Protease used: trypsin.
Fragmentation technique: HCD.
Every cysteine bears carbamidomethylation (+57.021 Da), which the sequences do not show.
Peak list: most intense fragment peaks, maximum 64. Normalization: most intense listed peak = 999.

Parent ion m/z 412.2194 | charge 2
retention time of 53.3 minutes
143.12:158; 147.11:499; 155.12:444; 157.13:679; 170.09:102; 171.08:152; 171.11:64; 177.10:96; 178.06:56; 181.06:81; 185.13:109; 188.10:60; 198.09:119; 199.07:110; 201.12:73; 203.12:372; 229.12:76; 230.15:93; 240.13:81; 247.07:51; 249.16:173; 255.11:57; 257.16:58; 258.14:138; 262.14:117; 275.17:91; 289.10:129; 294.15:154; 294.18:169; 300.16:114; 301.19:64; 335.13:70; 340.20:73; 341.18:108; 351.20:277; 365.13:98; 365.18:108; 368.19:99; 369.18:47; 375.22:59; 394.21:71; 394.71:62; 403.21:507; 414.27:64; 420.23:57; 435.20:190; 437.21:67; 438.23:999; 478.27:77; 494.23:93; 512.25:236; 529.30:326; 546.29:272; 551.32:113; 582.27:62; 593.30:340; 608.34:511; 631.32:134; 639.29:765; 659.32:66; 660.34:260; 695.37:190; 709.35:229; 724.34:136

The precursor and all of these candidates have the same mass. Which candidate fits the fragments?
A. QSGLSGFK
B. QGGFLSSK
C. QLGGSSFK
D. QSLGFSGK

A, that is, QSGLSGFK. Count of matched b and y ions: 7 for A, 2 for B, 3 for C and 4 for D.

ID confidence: near certain
Fragment ions:
mz,ion
147.11,y1
188.10,a2
198.09,b2-H2O
199.07,b2-NH3
240.13,int. SGL-H2O
255.11,b3-H2O
258.14,int. SGL
294.18,y2
351.20,y3
368.19,b4-H2O
369.18,b4-NH3
403.21,precursor-H2O++
420.23,y4-H2O
438.23,y4
512.25,b6-H2O
551.32,y5
608.34,y6
659.32,b7-H2O
695.37,y7
Further peaks fit a co-eluting peptide: VMDLAM(ox)K (2+), giving y2 294.15, y3 365.18, y4 478.27, y5 593.30, y6 724.34